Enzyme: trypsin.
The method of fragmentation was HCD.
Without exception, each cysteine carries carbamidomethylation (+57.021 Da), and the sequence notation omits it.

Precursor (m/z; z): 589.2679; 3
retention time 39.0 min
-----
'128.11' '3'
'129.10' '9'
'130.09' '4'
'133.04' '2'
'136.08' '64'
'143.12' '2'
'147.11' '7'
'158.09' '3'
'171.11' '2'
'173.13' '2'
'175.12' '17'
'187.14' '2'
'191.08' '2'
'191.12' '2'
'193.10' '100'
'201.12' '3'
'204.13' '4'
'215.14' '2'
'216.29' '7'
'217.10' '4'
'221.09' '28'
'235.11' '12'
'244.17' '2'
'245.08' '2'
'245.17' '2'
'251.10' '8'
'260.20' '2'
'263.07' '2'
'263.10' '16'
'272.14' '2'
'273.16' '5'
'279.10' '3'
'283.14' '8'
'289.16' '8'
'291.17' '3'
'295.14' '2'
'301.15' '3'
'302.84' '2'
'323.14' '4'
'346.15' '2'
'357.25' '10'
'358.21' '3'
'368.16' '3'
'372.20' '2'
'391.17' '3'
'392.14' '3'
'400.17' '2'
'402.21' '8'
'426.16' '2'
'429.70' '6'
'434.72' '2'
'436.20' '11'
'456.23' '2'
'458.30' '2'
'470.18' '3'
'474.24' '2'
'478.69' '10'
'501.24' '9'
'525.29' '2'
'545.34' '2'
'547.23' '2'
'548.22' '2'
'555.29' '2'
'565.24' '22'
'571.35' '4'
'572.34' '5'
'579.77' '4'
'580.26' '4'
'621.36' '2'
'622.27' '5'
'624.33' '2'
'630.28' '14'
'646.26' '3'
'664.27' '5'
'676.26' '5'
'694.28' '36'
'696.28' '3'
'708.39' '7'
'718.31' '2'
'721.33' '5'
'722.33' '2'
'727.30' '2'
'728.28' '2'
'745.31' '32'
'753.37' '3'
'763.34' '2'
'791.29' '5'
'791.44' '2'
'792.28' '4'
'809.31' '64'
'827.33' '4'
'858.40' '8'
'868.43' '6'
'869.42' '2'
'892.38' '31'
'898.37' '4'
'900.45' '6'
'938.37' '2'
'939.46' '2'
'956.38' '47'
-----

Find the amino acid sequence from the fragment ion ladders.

The precursor sits at m/z 589.2679 with charge 3+, so the neutral mass is 1764.782 Da.

y series | from C-terminus | start H2O + H+ (19.018):
y1 147.11: +128.09 = K
y2 260.20: +113.09 = L/I
y3 357.25: +97.05 = P
y4 458.30: +101.05 = T
y5 621.36: +163.06 = Y
y6 708.39: +87.03 = S
y7 868.43: +160.04 = C(+57.02)
y8 939.46: +71.03 = A
Last y ion to MH+: 826.33 = an open gap

In the b series, reading runs from the N-terminus and begins at a proton (1.007):
b? 391.17: +390.16 = an open gap
b? 664.27: +273.10 = maybe C(+57.02) + L/I, or S + W; order not shown
b? 827.33: +163.06 = Y
b? 898.37: +71.04 = A

What the steps support is [390.16][273.10]YACSYTPLK; they leave the rest open. L = Leu or Ile.

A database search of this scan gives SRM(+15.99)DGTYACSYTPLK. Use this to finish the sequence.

SRM(+15.99) weighs 390.169, for the gap of 390.16.
DGT weighs 273.096, for the gap of 273.10.
Calculated mass 1764.781 Da; observed 1764.782 Da.

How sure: 0.99
Peak labels:
129.10: y(1)-H2O
130.09: y(1)-NH3
133.04: imm. C(cam)
136.08: imm. Y
147.11: y(1)
260.20: y(2)
357.25: y(3)
391.17: b(3)
434.72: y(7)^2+
458.30: y(4)
621.36: y(5)
646.26: b(6)-H2O
664.27: b(6)
696.28: b(12)-H2O^2+
708.39: y(6)
763.34: b(7)-CH4SO
827.33: b(7)
868.43: y(7)
898.37: b(8)
939.46: y(8)
Apparently also in the isolation window: GYFDEEM(+15.99)NR (2+, m/z 588.73): y(1) 175.12, b(2) 221.09, y(2) 289.16, b(3) 368.16, y(3) 436.20, y(4) 565.24, y(5) 694.28, y(6) 809.31, y(7) 956.38